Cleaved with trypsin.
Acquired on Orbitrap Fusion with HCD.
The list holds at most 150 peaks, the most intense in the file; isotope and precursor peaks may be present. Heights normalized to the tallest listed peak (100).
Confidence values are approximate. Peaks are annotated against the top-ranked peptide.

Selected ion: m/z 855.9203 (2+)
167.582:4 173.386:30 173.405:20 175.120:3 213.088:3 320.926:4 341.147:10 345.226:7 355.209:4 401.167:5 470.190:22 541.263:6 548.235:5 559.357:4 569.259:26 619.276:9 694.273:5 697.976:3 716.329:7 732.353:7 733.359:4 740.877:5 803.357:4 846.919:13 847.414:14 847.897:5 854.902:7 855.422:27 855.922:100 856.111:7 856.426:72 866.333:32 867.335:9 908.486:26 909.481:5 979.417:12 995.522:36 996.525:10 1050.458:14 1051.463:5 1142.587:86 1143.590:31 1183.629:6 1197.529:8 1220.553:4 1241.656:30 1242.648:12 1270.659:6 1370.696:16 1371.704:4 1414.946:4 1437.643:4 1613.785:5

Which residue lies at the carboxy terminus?
R, that is, arginine.

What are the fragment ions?
y1 at 175.120, y3 at 345.226, y5 at 559.357, y8 at 908.486, y9 at 995.522, y10 at 1142.587, y11 at 1241.656, y12 at 1370.696, y14 at 1613.785, b2 at 213.088, b3 at 341.147, b4 at 470.190, b5 at 569.259, b6 at 716.329, b7 at 803.357, b13 at 1437.643, y13-H2O^2 at 740.877, a5 at 541.263, parent-H2O^2 at 846.919, parent^2 at 855.922, parent-H2O^2 isotope at 847.414, parent^2 isotope at 856.426, y9 isotope at 996.525, y10 isotope at 1143.590, y12 isotope at 1371.704

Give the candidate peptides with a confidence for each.
PDQEVFSGYETIAVR (prob. 99%)

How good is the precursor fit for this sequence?
The theoretical value, m/z 855.9203, yields a relative error of 0.0 ppm.

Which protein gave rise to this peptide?
Aminopeptidase (pepN, A0A0D8FXE1), residues 26 to 40.

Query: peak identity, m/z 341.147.
m/z 341.147 is labelled b3, which refers to the first 3 residues (PDQ), charge 1+.